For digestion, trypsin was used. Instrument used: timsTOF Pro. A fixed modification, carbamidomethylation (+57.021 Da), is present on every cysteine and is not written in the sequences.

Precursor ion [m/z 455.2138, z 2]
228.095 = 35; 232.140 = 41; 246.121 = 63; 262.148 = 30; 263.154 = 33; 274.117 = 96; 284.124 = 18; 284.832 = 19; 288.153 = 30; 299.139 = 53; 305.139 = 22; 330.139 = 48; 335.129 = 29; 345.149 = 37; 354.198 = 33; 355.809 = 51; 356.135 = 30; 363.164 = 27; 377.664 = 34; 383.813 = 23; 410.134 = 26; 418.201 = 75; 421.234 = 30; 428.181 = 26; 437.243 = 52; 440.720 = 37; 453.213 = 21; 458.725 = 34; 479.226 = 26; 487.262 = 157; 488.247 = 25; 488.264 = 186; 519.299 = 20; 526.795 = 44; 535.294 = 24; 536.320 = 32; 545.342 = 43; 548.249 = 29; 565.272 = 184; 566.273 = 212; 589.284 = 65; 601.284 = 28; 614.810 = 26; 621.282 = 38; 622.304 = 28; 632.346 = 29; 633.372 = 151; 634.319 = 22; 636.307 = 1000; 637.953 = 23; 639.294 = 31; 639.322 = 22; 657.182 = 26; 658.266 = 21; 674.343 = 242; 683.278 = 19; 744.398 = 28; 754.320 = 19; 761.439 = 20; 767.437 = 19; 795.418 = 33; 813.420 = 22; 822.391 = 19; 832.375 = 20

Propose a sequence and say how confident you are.
SWAFADGR
Confidence: 0.99

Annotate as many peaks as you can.
- 232.140: y2
- 246.121: a2
- 274.117: b2
- 330.139: y3-NH3
- 345.149: b3
- 418.201: y4
- 548.249: y5-NH3
- 565.272: y5
- 636.307: y6
- 822.391: y7

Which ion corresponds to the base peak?
The ion y6 accounts for m/z 636.307: the last 6 residues (AFADGR), charge 1+.

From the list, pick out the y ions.
y2, y4, y5, y6 and y7.